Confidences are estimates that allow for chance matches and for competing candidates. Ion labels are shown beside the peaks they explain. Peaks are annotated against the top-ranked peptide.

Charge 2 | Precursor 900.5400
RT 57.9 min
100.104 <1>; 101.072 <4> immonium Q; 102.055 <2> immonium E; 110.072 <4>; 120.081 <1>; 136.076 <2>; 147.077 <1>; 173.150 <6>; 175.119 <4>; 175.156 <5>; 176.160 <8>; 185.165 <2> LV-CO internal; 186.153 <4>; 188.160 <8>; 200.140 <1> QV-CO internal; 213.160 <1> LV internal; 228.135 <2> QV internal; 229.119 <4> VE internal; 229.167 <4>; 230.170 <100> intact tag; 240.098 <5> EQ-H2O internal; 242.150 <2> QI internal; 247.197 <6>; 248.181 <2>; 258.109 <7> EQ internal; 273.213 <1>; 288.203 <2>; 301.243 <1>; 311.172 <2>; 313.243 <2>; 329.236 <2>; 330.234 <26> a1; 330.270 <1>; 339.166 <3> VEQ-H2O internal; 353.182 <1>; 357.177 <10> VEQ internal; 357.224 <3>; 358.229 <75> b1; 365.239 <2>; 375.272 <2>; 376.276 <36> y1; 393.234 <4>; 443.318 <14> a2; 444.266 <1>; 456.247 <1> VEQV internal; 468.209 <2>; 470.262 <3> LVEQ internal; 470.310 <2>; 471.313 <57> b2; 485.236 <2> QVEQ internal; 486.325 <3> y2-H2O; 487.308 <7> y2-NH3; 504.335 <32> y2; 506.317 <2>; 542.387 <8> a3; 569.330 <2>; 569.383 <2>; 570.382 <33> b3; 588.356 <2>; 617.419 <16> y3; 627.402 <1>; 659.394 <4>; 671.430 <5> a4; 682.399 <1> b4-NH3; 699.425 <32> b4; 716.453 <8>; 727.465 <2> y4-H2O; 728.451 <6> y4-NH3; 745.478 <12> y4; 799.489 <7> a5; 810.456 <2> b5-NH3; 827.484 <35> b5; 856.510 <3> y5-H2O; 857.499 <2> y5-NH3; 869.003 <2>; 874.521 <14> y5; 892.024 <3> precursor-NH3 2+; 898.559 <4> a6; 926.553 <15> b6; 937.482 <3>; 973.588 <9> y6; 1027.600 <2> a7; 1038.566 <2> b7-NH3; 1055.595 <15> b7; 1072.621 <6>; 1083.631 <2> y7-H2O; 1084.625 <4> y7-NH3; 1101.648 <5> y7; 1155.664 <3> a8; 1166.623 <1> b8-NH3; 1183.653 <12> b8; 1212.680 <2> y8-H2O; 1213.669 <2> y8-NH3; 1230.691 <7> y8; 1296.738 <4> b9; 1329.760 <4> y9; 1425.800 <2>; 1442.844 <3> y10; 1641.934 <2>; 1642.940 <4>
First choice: (+229.16)-QLVEQVEQIQK(+229.16)
Conf.: high
Formula: C74[13C]8H140N18[15N]2O24
Monoisotopic mass: 1799.0558 Da
Intensity explained: 84%
Bond coverage: 10 of 10
Measured neutral mass: 1799.065 Da
Order taken from the database: none

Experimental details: The biological material was derived from Mus musculus. Sample details: material: skeletal muscle. Cleaved with trypsin. Acquisition was done on Q Exactive HF.